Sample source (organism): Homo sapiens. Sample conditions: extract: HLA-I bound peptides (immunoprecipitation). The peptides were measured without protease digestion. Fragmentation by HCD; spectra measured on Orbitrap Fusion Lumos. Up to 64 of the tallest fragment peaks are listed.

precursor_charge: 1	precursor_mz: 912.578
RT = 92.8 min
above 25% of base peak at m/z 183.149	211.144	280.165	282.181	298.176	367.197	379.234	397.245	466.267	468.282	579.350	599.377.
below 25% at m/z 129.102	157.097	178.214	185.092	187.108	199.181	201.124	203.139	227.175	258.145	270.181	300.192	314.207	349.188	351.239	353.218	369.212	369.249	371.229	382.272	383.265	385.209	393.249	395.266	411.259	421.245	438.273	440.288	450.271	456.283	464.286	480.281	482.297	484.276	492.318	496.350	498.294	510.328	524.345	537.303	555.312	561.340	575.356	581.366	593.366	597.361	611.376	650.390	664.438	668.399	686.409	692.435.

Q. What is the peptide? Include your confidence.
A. ILSPLSVAL
How sure: 99%

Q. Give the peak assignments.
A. 203.139 -> y2, 599.377 -> y6, 686.409 -> y7, 227.175 -> b2, 314.207 -> b3, 411.259 -> b4, 524.345 -> b5, 611.376 -> b6, 371.229 -> y4-H2O, 581.366 -> y6-H2O, 668.399 -> y7-H2O, 393.249 -> b4-H2O, 593.366 -> b6-H2O, 692.435 -> b7-H2O, 199.181 -> a2, 383.265 -> a4, 496.350 -> a5

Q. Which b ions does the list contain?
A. b2, b3, b4, b5 and b6.

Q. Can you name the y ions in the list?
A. y2, y6 and y7.